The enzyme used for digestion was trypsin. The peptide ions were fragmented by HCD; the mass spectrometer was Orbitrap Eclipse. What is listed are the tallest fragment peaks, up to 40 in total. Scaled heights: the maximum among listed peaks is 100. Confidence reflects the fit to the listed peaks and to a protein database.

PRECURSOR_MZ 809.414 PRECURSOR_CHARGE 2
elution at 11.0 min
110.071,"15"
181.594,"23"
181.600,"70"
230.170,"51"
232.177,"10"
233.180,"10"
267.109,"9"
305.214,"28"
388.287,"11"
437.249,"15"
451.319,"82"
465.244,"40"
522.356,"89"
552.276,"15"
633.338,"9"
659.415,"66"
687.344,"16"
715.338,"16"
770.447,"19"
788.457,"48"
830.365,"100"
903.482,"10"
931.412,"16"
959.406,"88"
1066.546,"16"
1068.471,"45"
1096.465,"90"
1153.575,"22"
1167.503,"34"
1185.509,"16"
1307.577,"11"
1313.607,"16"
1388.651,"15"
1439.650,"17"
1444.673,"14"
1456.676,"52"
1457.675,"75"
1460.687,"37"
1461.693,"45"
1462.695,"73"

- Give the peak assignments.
  110.071 (immonium H), 267.109 (internal-EH), 305.214 (cleaved tag), 437.249 (a(1)), 451.319 (y(1)), 465.244 (b(1)), 522.356 (y(2)), 552.276 (b(2)), 659.415 (y(3)), 687.344 (a(3)), 715.338 (b(3)), 770.447 (y(4)-H2O), 788.457 (y(4)), 830.365 (b(4)), 903.482 (y(5)), 931.412 (a(5)), 959.406 (b(5)), 1066.546 (y(6)), 1068.471 (a(6)), 1096.465 (b(6)), 1153.575 (y(7)), 1167.503 (b(7))

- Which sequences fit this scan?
  (+304.21)-C(+57.02)SYDEHAK(+304.21) (almost certain)

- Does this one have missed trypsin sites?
  Missed cleavages: none.

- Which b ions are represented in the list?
  b1, b2, b3, b4, b5, b6 and b7.

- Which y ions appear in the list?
  y1, y2, y3, y4, y5, y6 and y7.

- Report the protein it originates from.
  Albumin (Alb, P07724), residues 58 to 65.